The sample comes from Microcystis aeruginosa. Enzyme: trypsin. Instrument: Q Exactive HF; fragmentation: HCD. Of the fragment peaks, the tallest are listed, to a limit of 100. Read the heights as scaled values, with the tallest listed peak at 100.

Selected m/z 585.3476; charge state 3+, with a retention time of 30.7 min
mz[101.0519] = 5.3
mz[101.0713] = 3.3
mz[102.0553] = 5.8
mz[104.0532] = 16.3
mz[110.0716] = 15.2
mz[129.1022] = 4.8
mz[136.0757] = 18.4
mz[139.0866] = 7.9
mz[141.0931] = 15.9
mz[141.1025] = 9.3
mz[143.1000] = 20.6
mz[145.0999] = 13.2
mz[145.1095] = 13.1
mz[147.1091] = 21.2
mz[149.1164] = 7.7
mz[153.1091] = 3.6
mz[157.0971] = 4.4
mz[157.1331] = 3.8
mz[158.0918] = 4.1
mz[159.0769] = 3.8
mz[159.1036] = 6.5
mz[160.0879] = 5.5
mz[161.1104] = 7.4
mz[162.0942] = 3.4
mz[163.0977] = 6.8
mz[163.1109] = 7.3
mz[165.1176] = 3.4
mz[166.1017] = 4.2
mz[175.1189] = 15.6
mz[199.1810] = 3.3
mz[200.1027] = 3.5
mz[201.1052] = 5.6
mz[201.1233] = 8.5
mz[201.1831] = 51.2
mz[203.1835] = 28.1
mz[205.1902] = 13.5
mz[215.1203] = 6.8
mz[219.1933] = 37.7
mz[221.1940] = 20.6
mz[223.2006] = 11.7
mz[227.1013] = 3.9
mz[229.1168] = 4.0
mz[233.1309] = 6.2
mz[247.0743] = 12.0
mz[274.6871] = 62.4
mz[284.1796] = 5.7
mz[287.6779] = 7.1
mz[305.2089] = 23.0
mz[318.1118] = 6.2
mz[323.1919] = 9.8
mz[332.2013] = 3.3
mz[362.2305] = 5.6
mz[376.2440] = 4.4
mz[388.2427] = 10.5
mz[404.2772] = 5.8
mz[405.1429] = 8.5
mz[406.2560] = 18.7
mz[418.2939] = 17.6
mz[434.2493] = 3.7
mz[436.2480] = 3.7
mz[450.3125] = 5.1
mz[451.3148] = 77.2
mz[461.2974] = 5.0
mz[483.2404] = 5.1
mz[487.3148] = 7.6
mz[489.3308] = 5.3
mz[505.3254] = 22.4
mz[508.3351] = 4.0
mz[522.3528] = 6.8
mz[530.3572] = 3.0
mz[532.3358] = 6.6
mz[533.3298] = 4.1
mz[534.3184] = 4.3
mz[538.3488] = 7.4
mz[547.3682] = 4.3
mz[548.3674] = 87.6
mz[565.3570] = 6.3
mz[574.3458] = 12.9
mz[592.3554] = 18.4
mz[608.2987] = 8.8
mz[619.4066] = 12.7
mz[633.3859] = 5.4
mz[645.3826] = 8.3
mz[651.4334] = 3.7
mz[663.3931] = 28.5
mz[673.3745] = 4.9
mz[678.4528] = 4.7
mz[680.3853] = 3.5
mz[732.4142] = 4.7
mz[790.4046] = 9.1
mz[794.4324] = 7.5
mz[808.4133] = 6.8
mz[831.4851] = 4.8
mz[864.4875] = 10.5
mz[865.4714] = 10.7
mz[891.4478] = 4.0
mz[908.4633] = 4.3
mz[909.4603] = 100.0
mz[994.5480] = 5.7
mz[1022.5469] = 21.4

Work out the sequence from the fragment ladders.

The precursor, m/z 585.3476 with charge state 3+, has neutral mass 1753.021 Da.

For the y series, read from the C-terminus and start from water plus a proton (19.018):
y1 451.3148: +432.2970 = K(+304.21)
y2 548.3674: +97.0526 = P
y3 619.4066: +71.0392 = A
Step from the last y ion to MH+: 1134.62 = a stretch that the mass alone does not identify

Reading the b ions from the N-terminus, with a proton (1.007) as the start:
b1 406.2560: +405.2487 = T with the terminal +304.21
b2 505.3254: +99.0694 = V
b3 592.3554: +87.0300 = S
b4 663.3931: +71.0377 = A
b5 794.4324: +131.0393 = M
b6 909.4603: +115.0279 = D
b7 1022.5469: +113.0866 = L/I

Between the cleavages of b 1022.5469 and y 619.4066, by the precursor mass: 113.08 = L/I

Match: [iTRAQ8plex]-TVSAMDILAPK[iTRAQ8plex], calculated mass 1753.027 Da. The masses do not tell L from I, so that choice is not read from the ladders.

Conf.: confident
Ions assigned: 451.3148 = y1 | 548.3674 = y2 | 274.6871 = y2++ | 619.4066 = y3 | 406.2560 = b1 | 505.3254 = b2 | 592.3554 = b3 | 663.3931 = b4 | 794.4324 = b5 | 909.4603 = b6 | 1022.5469 = b7 | 530.3572 = y2-H2O | 487.3148 = b2-H2O | 574.3458 = b3-H2O | 645.3826 = b4-H2O | 891.4478 = b6-H2O | 994.5480 = a7 | 159.0769 = int(SA) | 201.1233 = int(DI-CO) | 229.1168 = int(DI) | 247.0743 = int(MD) | 318.1118 = int(AMD) | 405.1429 = int(SAMD) | 104.0532 = imm(M) | 305.2089 = cleaved tag